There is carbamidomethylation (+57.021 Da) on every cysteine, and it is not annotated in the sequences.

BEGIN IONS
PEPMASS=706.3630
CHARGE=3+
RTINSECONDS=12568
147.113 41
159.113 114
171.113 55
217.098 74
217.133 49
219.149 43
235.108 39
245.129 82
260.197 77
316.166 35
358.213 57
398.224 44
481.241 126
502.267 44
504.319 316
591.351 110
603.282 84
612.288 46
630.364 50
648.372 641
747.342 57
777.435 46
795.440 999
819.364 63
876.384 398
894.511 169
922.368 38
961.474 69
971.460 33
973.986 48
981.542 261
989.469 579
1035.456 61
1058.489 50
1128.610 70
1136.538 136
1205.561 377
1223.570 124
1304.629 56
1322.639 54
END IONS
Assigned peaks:
* 147.113 = y1
* 171.113 = b2
* 217.098 = internal FS-H2O
* 217.133 = internal PF-CO
* 235.108 = internal FS
* 245.129 = internal PF
* 260.197 = y2
* 358.213 = internal PFL
* 398.224 = y7++
* 504.319 = y4
* 591.351 = y5
* 603.282 = b12-H2O++
* 612.288 = b12++
* 630.364 = y6-H2O
* 648.372 = y6
* 747.342 = b8
* 777.435 = y7-H2O
* 795.440 = y7
* 876.384 = b9
* 894.511 = y8
* 961.474 = a10
* 971.460 = b10-H2O
* 973.986 = y18++
* 981.542 = y9
* 989.469 = b10
* 1128.610 = y10
* 1136.538 = b11
* 1205.561 = b12-H2O
* 1223.570 = b12
* 1304.629 = b13-H2O
* 1322.639 = b13
Top hit: AVIGDHGD(-18.01)EIFSVFGSPFLK, probability 40%; or AVIGD(-18.01)HGDEIFSVFGSPFLK, probability 40%
Protein: Carboxylesterase 1D (Ces1d, Q8VCT4); Position in protein: 461-480

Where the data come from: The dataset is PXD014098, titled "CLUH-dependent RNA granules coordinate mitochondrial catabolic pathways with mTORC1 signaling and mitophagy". The sample analysed here came from Mus musculus. Protease used: trypsin. Instrument = Q Exactive; fragmentation = HCD.